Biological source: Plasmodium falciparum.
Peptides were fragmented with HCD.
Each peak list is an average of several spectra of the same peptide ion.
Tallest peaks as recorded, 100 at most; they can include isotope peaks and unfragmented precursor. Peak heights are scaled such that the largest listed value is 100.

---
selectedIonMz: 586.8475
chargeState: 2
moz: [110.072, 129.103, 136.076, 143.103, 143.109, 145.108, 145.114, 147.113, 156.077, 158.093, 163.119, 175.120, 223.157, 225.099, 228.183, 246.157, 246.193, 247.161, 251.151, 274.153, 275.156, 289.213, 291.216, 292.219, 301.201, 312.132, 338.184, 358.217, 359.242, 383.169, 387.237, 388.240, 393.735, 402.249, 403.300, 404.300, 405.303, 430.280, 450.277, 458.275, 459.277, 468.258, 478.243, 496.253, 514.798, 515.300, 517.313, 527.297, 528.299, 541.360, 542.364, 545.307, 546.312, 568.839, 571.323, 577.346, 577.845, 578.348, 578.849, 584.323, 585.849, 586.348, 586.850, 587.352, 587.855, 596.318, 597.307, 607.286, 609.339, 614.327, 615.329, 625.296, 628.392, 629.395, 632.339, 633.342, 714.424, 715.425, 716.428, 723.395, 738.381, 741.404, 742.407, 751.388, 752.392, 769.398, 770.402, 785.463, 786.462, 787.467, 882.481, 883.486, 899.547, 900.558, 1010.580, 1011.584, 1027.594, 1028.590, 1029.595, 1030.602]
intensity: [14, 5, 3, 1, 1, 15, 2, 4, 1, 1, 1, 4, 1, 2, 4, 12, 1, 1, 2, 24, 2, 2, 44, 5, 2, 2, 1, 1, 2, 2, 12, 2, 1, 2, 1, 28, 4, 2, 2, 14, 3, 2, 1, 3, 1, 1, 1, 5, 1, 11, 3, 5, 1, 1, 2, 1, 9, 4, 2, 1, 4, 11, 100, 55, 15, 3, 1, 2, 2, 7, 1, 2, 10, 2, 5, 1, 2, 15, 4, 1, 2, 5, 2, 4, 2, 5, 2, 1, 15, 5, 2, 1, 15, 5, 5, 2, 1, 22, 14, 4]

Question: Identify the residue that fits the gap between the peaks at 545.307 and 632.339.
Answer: The residue mass of serine (S) is 87.032, which matches the gap of 87.032.

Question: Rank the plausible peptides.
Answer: (itraq4)-ELASSHLK(itraq4) [very strong, 99%]

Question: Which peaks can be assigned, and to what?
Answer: [(110.072, "immonium H"), (145.108, "whole tag"), (223.157, "int(HL-CO)"), (225.099, "int(SH)"), (246.157, "a1"), (247.161, "a1 isotope"), (251.151, "int(HL)"), (274.153, "b1"), (275.156, "b1 isotope"), (291.216, "y1"), (292.219, "y1 isotope"), (312.132, "int(SSH)"), (338.184, "int(SHL)"), (358.217, "y5++"), (359.242, "a2"), (383.169, "int(ASSH)"), (387.237, "b2"), (388.240, "b2 isotope"), (393.735, "y6++"), (404.300, "y2"), (405.303, "y2 isotope"), (430.280, "a3"), (450.277, "y7++"), (458.275, "b3"), (459.277, "b3 isotope"), (517.313, "a4"), (527.297, "b4-H2O"), (528.299, "b4-H2O isotope"), (541.360, "y3"), (542.364, "y3 isotope"), (545.307, "b4"), (546.312, "b4 isotope"), (577.845, "precursor-H2O++"), (578.348, "precursor-H2O++ isotope"), (578.849, "precursor-H2O++ 2nd isotope"), (586.850, "precursor++"), (587.352, "precursor++ isotope"), (587.855, "precursor++ 2nd isotope"), (614.327, "b5-H2O"), (615.329, "b5-H2O isotope"), (628.392, "y4"), (629.395, "y4 isotope"), (632.339, "b5"), (633.342, "b5 isotope"), (715.425, "y5"), (716.428, "y5 isotope"), (741.404, "a6"), (742.407, "a6 isotope"), (751.388, "b6-H2O"), (752.392, "b6-H2O isotope"), (769.398, "b6"), (770.402, "b6 isotope"), (786.462, "y6"), (787.467, "y6 isotope"), (882.481, "b7"), (883.486, "b7 isotope"), (899.547, "y7"), (900.558, "y7 isotope")]

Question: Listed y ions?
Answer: y1, y2, y3, y4, y5, y6 and y7.

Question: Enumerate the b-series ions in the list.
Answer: b1, b2, b3, b4, b5, b6 and b7.

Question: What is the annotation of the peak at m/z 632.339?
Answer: Assignment for m/z 632.339: b5, i.e. the first 5 residues (ELASS), charge 1+.